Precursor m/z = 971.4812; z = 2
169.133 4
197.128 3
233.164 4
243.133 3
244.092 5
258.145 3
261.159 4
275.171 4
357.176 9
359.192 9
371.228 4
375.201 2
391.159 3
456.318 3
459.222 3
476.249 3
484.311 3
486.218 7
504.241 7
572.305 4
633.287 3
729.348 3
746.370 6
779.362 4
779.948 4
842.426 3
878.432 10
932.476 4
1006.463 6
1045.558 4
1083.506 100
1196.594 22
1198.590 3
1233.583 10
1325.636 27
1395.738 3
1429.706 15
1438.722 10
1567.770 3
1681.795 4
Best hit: LFNELEIPVEEYSFGR (prob. 90%)
PTMs: none; Theoretical neutral mass: 1940.9520 Da; Mass error: -2.1 ppm; Organism: Homo sapiens; Measured neutral mass: 1940.948 Da; Peptide ends: one end was not made by the enzyme; Order not shown by the fragments: L1-F2, P8-R16
Peak assignments:
y9+ 1083.506
y10+ 1196.594
y11+ 1325.636
y12+ 1438.722
y13+ 1567.770
y14+ 1681.795
b2+ 261.159
b3+ 375.201
b4+ 504.241
b6+ 746.370
b6-NH3+ 729.348
b7-NH3+ 842.426
a2+ 233.164
a4+ 476.249
int PV-CO 169.133
int PV 197.128
int EL 243.133
int NE 244.092
int NEL 357.176
int FNE 391.159
int NELE 486.218

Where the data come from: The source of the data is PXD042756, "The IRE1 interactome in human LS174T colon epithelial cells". This sample is of Homo sapiens origin. Conditions of this sample: strain: LS174T; material: colon epithelial cell line. The protease used was trypsin. MS used: Q Exactive. Fragments with a clear isotope pattern were recalculated as singly charged ions.